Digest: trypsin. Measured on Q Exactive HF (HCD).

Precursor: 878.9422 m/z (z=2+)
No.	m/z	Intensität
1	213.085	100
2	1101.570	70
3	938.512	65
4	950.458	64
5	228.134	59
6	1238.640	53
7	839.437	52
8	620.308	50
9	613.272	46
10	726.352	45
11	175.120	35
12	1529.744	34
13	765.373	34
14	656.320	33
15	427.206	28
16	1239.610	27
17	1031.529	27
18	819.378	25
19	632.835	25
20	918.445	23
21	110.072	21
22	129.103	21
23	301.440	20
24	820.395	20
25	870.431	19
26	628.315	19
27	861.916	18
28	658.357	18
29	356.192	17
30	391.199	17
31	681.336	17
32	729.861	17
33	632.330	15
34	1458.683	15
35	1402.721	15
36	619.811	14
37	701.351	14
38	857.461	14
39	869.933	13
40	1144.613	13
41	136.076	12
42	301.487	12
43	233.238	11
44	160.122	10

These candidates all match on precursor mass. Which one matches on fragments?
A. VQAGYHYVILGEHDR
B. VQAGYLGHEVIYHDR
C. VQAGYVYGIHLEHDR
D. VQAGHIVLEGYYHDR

Selected: A, VQAGYHYVILGEHDR.

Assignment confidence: near certain
Ions assigned:
175.120 → y1
427.206 → y3
613.272 → y5
726.352 → y6
839.437 → y7
938.512 → y8
1101.570 → y9
1238.640 → y10
619.811 → y10²⁺
701.351 → y11²⁺
729.861 → y12²⁺
1529.744 → y13
765.373 → y13²⁺
228.134 → b2
356.192 → b4
656.320 → b6
819.378 → b7
918.445 → b8
1031.529 → b9
1144.613 → b10
820.395 → y14-H2O²⁺
869.933 → precursor-H2O²⁺
870.431 → precursor-NH3²⁺
110.072 → immonium H
136.076 → immonium Y